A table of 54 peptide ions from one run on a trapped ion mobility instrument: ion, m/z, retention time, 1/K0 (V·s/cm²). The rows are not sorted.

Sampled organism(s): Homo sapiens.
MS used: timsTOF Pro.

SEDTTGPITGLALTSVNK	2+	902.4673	64.4	1.116
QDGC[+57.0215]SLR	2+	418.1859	4.8	0.775
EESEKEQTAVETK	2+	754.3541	14.0	1.011
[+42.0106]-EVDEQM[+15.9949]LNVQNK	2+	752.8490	27.9	0.998
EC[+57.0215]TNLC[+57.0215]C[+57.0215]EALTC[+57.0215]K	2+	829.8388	40.2	1.049
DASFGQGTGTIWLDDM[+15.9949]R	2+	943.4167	69.3	1.150
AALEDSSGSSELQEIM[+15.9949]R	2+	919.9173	48.8	1.095
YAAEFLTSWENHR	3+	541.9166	60.7	0.807
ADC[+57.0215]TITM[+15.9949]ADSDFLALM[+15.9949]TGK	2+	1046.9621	71.6	1.193
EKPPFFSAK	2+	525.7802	33.8	0.877
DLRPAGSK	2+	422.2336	2.2	0.774
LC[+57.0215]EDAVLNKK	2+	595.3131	26.1	0.932
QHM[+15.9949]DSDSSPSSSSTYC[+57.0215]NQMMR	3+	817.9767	30.7	0.905
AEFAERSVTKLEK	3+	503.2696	28.8	0.802
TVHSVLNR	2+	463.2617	13.4	0.818
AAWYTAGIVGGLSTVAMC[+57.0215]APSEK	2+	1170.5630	88.5	1.284
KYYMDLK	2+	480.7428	30.3	0.847
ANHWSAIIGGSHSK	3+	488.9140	28.5	0.808
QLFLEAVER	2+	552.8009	58.5	0.889
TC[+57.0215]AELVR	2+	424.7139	21.6	0.820
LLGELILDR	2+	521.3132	71.3	0.877
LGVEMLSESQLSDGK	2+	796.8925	61.2	1.052
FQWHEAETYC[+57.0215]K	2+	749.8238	37.4	1.017
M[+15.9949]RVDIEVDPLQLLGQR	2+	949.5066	76.4	1.142
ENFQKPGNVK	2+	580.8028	18.3	0.880
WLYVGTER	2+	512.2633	47.6	0.867
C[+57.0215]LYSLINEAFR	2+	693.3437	80.8	0.975
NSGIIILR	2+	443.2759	48.3	0.814
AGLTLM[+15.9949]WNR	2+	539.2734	53.8	0.870
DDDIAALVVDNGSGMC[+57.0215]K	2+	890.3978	70.2	1.164
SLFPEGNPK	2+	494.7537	38.7	0.819
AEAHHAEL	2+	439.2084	0.1	0.794
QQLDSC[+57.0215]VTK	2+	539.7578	21.5	0.866
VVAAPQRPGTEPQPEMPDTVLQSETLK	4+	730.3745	60.8	0.983
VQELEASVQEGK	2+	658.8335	32.8	0.947
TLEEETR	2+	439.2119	13.8	0.806
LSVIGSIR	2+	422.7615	46.2	0.800
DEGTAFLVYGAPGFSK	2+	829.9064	76.6	1.067
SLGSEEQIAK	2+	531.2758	27.1	0.852
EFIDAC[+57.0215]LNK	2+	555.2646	46.5	0.878
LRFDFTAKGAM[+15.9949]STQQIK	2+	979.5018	74.3	1.162
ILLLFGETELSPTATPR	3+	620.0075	89.9	0.845
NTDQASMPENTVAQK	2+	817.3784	29.5	1.027
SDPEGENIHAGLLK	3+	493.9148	38.0	0.768
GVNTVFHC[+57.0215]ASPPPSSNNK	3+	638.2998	33.0	0.851
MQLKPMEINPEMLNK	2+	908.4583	62.7	1.127
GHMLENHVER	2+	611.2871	14.3	0.910
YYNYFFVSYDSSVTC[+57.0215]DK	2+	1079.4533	77.3	1.226
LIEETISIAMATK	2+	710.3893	69.2	0.987
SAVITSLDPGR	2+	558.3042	44.0	0.903
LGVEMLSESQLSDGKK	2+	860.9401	52.1	1.137
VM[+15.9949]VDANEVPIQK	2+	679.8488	42.5	0.971
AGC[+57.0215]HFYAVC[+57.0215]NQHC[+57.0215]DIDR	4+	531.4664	32.2	0.847
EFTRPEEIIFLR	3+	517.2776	68.7	0.848